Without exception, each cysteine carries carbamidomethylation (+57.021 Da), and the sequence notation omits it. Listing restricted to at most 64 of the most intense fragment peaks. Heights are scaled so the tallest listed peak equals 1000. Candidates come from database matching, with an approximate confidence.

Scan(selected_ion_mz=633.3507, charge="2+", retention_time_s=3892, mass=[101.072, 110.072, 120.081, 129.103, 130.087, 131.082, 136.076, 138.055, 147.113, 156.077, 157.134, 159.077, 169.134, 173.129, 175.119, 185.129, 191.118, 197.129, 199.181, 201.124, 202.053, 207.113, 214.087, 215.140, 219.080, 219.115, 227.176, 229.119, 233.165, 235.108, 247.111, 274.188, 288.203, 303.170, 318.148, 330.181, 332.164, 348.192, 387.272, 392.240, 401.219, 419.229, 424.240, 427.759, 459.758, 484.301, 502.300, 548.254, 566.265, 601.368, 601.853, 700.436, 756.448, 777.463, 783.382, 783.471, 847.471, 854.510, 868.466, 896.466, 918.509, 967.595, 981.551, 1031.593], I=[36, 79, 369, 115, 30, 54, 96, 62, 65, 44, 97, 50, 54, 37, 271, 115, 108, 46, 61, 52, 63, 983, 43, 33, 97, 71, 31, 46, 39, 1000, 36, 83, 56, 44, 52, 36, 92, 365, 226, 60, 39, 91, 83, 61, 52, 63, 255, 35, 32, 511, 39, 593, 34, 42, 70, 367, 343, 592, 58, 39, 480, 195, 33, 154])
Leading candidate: SFLAM[+15.9949]VVDIVR
Match confidence: secure
Mods: oxidation on M5; Monoisotopic mass: 1264.6849 Da; Error: +1.5 ppm; Matched intensity: 83%; Bonds covered: 9 of 10; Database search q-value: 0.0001; Protein match: Pyridoxal kinase (Pdxk, Q8K183); Position in protein: 89-99; Protein's organism: Mus musculus; Observed mass: 1264.687 Da
Ion assignments: {"175.119": "y1", "274.188": "y2", "387.272": "y3", "502.300": "y4", "601.368": "y5", "700.436": "y6", "847.471": "y7", "424.240": "y7++", "918.509": "y8", "459.758": "y8++", "1031.593": "y9", "235.108": "b2", "348.192": "b3", "419.229": "b4", "566.265": "b5", "783.471": "y7-CH4SO", "392.240": "y7-CH4SO++", "854.510": "y8-CH4SO", "427.759": "y8-CH4SO++", "967.595": "y9-CH4SO", "330.181": "b3-H2O", "401.219": "b4-H2O", "548.254": "b5-H2O", "207.113": "a2", "157.134": "int(LA-CO)", "185.129": "int(LA)", "201.124": "int(DI-CO)", "219.080": "int(AM[+15.9949])", "219.115": "int(M[+15.9949]V-CO)", "229.119": "int(DI)", "247.111": "int(M[+15.9949]V)", "318.148": "int(AM[+15.9949]V)", "332.164": "int(LAM[+15.9949])", "120.081": "immonium F"}

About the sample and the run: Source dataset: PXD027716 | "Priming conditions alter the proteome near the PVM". Origin (species): Mus musculus. Experimental condition: strain: T. gondii ME49 expressing GFP and luciferase; material: bone marrow-derived dendritic cells; treatment: Toxoplasma gondii infection; time: 2 h post-infection. Enzyme used for proteolysis: trypsin. The instrument in this experiment was Q Exactive HF; ions were fragmented by HCD.